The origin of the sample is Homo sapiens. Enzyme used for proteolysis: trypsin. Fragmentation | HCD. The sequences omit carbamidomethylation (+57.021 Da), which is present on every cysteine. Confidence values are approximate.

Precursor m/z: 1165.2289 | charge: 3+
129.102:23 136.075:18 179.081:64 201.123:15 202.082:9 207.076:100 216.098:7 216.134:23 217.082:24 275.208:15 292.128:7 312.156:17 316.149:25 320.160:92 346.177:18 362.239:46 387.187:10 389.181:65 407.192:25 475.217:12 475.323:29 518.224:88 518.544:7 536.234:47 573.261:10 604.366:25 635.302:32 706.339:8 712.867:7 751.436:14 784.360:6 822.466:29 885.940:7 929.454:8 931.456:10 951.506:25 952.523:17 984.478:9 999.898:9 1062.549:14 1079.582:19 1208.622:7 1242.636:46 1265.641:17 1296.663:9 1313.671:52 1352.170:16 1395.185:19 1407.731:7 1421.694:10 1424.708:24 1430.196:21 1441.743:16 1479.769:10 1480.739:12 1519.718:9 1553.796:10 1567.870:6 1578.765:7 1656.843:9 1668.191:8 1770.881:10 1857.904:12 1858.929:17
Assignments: 275.208 y2 +KK, 362.239 y3 +S, 475.323 y4 +I, 604.366 y5 +E, 751.436 y6 +F, 822.466 y7 +A, 951.506 y8 +E, 1079.582 y9 +Q, 1242.636 y10 +Y, 1313.671 y11 +A, 1441.743 y12 +Q, 1770.881 y15 +NSQ, 885.940 y15^2, 1857.904 y16 +S, 929.454 y16^2, 1430.196 y26^2, 207.076 b1 +(+43.01)-Y, 320.160 b2 +L, 407.192 b3 +S, 536.234 b4 +E, 635.302 b5 +V, 706.339 b6 +A, 129.102 y1-H2O, 1062.549 y9-NH3, 1296.663 y11-NH3, 1424.708 y12-NH3, 1421.694 y26-NH3^2, 1578.765 y29-H2O^2, 389.181 b3-H2O, 518.224 b4-H2O, 1519.718 b14-H2O, 179.081 a1, 201.123 int(LS), 202.082 int(SN), 216.098 int(SQ), 216.134 int(SK), 217.082 int(SE), 292.128 int(YQ), 316.149 int(SEV), 387.187 int(SEVA), 136.075 imm Y
Sequence: (+43.01)-YLSEVASGDNKQTTVSNSQQAYQEAFEISKK
Reliability: 0.99
Modifications: carbamylation on the N-terminus | Chemical formula: C149H233N41O56 | Theoretical neutral mass: 3492.6645 Da | Precursor mass error: +0.1 ppm | Intensity explained: 81% | Backbone bonds with an ion: 19 of 30 | Source protein: 14-3-3 protein beta/alpha (YWHAB, P31946) | Organism: Homo sapiens | Precursor neutral mass: 3492.665 Da | Stretches of unproven order: S7-V15, N17-Q19